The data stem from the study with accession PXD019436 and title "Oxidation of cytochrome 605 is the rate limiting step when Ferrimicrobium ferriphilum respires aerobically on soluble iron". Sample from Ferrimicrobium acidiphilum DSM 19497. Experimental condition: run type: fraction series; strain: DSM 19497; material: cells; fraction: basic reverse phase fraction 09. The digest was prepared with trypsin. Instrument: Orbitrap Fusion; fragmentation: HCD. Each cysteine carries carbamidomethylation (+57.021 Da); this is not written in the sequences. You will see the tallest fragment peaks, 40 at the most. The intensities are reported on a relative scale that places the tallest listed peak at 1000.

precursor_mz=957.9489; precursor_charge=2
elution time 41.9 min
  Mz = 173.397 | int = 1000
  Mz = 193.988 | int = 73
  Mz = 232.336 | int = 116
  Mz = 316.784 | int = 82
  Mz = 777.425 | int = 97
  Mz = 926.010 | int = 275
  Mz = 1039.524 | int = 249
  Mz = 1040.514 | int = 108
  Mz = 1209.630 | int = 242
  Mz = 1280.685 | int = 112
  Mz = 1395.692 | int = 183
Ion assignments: 777.43 -> y7 | 1039.52 -> y9 | 1209.63 -> y11 | 1395.69 -> y13
First choice: GDSM[Oxidation]IDAGIFDGDFAIVR (good)
PTMs: oxidation on M4 | Molecular formula: C83H127N21O29S | Calculated monoisotopic mass: 1913.8829 Da | Explained intensity: 30% | Protein: LexA repressor (lexA, A0A0D8FVT6) | Species: Ferrimicrobium acidiphilum | Stretches of unproven order: G1-I5, D6-A7, G8-I9, F10-D11, G12-R18